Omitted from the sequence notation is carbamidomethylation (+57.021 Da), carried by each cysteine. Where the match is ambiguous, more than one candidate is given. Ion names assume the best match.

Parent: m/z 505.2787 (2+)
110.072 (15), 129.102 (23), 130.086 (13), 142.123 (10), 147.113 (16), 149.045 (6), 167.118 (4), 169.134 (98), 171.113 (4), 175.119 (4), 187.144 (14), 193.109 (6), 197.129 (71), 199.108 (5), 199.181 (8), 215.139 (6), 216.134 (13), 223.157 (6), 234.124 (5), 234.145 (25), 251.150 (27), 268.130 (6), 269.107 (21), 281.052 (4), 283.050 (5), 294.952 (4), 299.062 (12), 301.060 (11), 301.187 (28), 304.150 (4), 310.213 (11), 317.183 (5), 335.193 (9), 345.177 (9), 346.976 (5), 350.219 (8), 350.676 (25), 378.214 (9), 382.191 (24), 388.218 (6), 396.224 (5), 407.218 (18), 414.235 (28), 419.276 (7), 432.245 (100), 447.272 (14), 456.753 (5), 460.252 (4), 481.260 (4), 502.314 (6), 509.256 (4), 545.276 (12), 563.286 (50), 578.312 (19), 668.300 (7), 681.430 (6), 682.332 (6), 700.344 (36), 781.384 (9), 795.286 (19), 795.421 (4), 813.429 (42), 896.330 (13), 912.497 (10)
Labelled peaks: y(1) +K at 147.113 | y(2) +S at 234.145 | y(3) +T at 335.193 | y(4) +P at 432.245 | y(5) +M at 563.286 | y(6) +H at 700.344 | y(6) 2+ at 350.676 | y(7) +L at 813.429 | y(7) 2+ at 407.218 | y(8) +V at 912.497 | y(8) 2+ at 456.753 | b(2) +PV at 197.129 | b(3) +L at 310.213 | b(4) +H at 447.272 | b(5) +M at 578.312 | y(1)-H2O at 129.102 | y(1)-NH3 at 130.086 | y(2)-H2O at 216.134 | y(3)-H2O at 317.183 | y(4)-H2O at 414.235 | y(5)-H2O at 545.276 | y(6)-H2O at 682.332 | y(7)-H2O at 795.421 | a(2) at 169.134 | a(4) at 419.276 | internal-PT-CO at 171.113 | internal-PT at 199.108 | internal-LH-CO at 223.157 | internal-LH at 251.150 | internal-HM at 269.107 | internal-VLH at 350.219 | internal-LHM at 382.191 | internal-VLHM at 481.260 | imm H at 110.072
Proposed sequence: PVLHMPTSK (prob. 99%)
Chemical formula: C45H76N12O12S; Taxon: Homo sapiens; Precursor neutral mass: 1008.543 Da

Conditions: In terms of species, the sample is from Homo sapiens. The technique used to fragment the peptides was HCD.